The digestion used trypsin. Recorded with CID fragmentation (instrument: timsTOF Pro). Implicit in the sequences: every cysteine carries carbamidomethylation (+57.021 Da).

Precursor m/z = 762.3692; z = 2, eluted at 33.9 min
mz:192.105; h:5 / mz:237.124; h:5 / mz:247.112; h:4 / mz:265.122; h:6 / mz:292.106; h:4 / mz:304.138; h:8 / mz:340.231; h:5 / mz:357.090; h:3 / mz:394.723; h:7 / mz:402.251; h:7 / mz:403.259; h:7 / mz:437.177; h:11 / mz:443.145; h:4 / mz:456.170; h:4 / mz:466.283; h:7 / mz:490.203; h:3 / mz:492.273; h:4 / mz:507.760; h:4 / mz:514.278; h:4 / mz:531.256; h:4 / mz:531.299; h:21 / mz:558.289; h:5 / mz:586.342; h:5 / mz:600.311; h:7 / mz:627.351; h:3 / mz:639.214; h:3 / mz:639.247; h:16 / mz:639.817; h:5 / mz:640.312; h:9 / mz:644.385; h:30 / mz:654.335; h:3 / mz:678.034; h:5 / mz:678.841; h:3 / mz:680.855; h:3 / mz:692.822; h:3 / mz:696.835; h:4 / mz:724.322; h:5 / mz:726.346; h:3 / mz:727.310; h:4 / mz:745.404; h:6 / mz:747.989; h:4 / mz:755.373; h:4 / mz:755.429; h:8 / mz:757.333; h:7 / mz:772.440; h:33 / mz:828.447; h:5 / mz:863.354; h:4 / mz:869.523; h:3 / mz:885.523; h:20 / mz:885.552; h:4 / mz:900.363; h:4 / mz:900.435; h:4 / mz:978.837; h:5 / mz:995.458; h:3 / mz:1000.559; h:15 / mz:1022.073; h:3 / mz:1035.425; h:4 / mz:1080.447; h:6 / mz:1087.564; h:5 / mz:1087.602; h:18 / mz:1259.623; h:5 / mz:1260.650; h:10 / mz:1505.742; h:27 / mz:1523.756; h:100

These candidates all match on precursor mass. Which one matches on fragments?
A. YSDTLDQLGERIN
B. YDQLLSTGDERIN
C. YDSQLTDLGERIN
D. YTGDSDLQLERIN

Answer: D, YTGDSDLQLERIN.

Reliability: confident, 99%
Peak annotations:
precursor	1523.756
y6	772.440
y5	644.385
y4	531.299
y7	885.523
y8	1000.559
b4	437.177
b3-H2O	304.138
y6-NH3	755.429
y3	402.251
b2	265.122
b11^2	639.817
y9	1087.564
y11	1259.623
a2	237.124
b8-NH3	863.354
y8-NH3^2	492.273
y4-NH3	514.278
b2-H2O	247.112
y12^2	680.855
y5-NH3	627.351
b6	639.214